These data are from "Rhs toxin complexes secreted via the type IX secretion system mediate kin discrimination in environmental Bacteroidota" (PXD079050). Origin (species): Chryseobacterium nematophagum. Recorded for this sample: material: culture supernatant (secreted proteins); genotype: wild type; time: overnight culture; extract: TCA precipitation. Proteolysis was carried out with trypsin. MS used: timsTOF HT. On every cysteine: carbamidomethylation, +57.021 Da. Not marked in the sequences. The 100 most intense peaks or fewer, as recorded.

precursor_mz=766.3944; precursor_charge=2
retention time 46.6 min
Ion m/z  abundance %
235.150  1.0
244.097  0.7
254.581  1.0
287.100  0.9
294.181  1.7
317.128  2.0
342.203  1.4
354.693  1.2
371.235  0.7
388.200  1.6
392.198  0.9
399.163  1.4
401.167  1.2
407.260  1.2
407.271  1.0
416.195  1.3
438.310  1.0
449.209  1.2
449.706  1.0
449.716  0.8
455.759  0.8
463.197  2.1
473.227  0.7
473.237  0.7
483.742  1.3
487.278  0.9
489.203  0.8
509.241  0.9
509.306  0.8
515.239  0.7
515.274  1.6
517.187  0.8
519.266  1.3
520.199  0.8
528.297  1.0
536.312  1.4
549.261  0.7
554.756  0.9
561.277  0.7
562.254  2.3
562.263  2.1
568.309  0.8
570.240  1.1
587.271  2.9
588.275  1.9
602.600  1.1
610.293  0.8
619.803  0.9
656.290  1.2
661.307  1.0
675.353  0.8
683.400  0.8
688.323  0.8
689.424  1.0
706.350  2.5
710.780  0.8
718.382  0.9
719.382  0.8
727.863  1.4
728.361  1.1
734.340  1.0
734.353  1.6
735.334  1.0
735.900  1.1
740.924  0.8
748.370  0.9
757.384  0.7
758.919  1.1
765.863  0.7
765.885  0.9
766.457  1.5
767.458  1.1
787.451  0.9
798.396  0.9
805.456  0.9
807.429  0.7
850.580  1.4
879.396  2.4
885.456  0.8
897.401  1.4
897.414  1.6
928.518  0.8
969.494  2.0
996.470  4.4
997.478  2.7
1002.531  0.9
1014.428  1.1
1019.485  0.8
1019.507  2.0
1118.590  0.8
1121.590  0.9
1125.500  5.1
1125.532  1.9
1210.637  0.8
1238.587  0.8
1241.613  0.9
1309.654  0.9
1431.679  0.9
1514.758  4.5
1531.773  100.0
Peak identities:
294.181: y2+ +FK
407.260: y3+ +L
536.312: y4+ +E
473.227: b4+
587.271: b5+ +N
734.340: b6+ +F
897.401: b7+ +Y
449.209: b7++
996.470: b8+ +V
1238.587: b10+ +EL
619.803: b10++
570.240: b5-NH3+
879.396: b7-H2O+
757.384: precursor-H2O++
1531.773: precursor+
449.706: b7++ M+1
588.275: b5+ M+1
997.478: b8+ M+1
Call: RAMNNFYVELFK (confidence 90%)
Modified residues: none | Chemical formula: C71H106N18O18S | Monoisotopic mass: 1530.7653 Da | Bonds covered: 7 of 11 | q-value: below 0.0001 | Neutral mass: 1530.774 Da | Residues the ladder does not order: R1-N4, F11-K12